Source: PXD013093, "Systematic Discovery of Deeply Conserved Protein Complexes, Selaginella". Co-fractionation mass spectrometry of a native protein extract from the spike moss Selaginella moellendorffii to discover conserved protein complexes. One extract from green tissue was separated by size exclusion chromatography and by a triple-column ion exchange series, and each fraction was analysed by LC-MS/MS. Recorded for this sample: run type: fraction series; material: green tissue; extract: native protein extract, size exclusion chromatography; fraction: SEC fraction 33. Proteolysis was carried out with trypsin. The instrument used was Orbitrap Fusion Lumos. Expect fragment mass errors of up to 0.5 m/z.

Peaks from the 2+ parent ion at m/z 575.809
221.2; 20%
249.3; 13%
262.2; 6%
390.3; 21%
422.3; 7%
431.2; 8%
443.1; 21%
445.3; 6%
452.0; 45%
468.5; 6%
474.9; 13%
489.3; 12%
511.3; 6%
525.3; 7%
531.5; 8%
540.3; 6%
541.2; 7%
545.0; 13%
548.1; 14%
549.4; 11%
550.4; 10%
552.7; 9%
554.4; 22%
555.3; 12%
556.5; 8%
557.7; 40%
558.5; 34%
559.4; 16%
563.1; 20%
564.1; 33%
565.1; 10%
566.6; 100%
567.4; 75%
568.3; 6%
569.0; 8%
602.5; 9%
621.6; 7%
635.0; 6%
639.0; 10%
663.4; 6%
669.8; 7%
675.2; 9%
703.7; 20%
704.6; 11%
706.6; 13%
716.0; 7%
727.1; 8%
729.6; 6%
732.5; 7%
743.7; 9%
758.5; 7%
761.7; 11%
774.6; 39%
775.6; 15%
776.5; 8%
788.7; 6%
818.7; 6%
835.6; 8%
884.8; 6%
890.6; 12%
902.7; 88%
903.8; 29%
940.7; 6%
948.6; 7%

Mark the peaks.
262.2 is y2+ +DK, 390.3 is y4+ +GA, 489.3 is y5+ +V, 602.5 is y6+ +L, 703.7 is y7+ +T, 774.6 is y8+ +A, 902.7 is y9+ +Q, 452.0 is y9++, 249.3 is b2+ +TF, 549.4 is b5+ +QAT, 761.7 is b7+ +LV, 818.7 is b8+ +G, 531.5 is b5-H2O+, 743.7 is b7-H2O+, 221.2 is a2+, 566.6 is precursor-H2O++, 704.6 is y7+ iso1, 775.6 is y8+ iso1, 903.8 is y9+ iso1

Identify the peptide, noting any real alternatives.
TFQATLVGADK (confidence 99%)

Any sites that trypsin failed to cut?
None present.